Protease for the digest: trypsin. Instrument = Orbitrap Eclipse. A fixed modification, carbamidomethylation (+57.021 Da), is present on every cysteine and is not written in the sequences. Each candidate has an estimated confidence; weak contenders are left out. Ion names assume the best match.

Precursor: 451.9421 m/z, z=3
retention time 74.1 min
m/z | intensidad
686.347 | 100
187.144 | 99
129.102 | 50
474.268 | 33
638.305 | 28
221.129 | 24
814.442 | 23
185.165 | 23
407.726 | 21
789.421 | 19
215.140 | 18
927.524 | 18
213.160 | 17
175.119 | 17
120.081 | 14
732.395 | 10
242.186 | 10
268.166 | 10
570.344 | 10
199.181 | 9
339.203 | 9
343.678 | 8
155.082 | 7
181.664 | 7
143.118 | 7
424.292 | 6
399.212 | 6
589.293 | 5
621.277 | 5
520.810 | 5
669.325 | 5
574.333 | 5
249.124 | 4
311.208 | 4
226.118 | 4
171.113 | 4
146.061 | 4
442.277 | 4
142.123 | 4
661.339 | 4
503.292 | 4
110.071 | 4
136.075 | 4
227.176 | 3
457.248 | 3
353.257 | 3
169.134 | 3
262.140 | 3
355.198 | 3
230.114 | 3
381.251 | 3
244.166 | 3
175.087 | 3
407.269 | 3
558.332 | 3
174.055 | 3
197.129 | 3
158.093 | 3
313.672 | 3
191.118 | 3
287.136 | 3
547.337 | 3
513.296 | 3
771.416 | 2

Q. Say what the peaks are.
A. internal-GI-CO 143.118 | y1-NH3 158.093 | internal-GI 171.113 | y1 175.119 | internal-LV-CO 185.165 | a2 187.144 | b2-H2O 197.129 | internal-LI-CO 199.181 | internal-LV 213.160 | b2 215.140 | internal-LI 227.176 | internal-IK 242.186 | y2-NH3 287.136 | y6 2+ 343.678 | y7-NH3 2+ 399.212 | y7 2+ 407.726 | y4 474.268 | y9 2+ 520.810 | y10 2+ 570.344 | y5 589.293 | y6-NH3 669.325 | y6 686.347 | y7 814.442 | y8 927.524

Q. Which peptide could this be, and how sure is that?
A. TLVLIKPDGIER, confident

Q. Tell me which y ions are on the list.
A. y1, y4, y5, y6, y7, y8, y9 and y10.

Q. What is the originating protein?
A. Nucleoside diphosphate kinase (ndkA, P9WJH7), residues 5 to 16.

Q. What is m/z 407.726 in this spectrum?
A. The annotation at m/z 407.726 is y7 2+, which stands for the last 7 residues (KPDGIER), charge 2+.